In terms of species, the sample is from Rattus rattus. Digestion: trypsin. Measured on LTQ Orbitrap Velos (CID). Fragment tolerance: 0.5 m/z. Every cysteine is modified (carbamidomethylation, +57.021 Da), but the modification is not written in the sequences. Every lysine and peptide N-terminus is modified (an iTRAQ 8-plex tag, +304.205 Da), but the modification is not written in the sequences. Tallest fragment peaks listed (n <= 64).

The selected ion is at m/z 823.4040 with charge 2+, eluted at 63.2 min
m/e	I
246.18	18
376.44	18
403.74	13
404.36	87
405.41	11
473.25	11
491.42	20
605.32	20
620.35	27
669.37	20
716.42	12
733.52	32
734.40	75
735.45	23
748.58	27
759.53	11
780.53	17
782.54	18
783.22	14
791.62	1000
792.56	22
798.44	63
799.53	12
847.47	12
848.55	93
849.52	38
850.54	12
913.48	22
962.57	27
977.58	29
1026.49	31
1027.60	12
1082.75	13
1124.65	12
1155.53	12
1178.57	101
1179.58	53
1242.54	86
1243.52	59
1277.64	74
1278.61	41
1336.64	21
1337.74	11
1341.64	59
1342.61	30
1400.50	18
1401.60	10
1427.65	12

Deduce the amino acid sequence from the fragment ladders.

Taking the precursor at m/z 823.4040 with its charge of 2+, we get a neutral mass of 1644.793 Da.

Here is the y series, read from the C-terminus and starting from water plus a proton (19.018):
y2 246.18: +227.16 = a gap consistent with A + R, or L/I + N, or Q + V
y(n) 798.44: +552.26 = an open gap
y(n) 913.48: +115.04 = D
y(n) 1026.49: +113.01 = L/I
y(n) 1242.54: +216.05 = a gap consistent with D + T, or E + S
From the final y ion to the whole peptide (MH+): 403.26 = V with the terminal +304.21

The b ions, taken from the N-terminus, build up from a proton (1.007):
b1 404.36: +403.35 = V with the terminal +304.21
b2 491.42: +87.06 = S
b3 620.35: +128.93 = E
b4 733.52: +113.17 = L/I
b5 848.55: +115.03 = D
b6 977.58: +129.03 = E
b7 1124.65: +147.07 = perhaps F, or M(+15.99)

Between the cleavages of b 1124.65 and y 246.18, by the precursor mass: 275.98 = a gap consistent with E + F, or E + M(+15.99), or L/I + Y

Result: VSELDE[gap 147.07][gap 275.98][gap 227.16], incomplete where a mass is shown. Read L as L or I.

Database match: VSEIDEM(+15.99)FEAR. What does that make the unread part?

147.07 Da is M(+15.99), whose residues add up to 147.035.
275.98 Da is FE, whose residues add up to 276.111.
227.16 Da is AR, whose residues add up to 227.138.
The peptide's calculated mass is 1644.797 Da.

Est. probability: 99%
Annotation: y(2) (246.18); b(1) (404.36); b(1) iso1 (405.41); b(2) (491.42); b(3) (620.35); b(4) (733.52); y(6) (798.44); y(6) iso1 (799.53); b(5) (848.55); b(5) iso1 (849.52); y(7) (913.48); b(6) (977.58); y(8) (1026.49); y(8) iso1 (1027.60); b(7) (1124.65); y(10) (1242.54); y(10) iso1 (1243.52)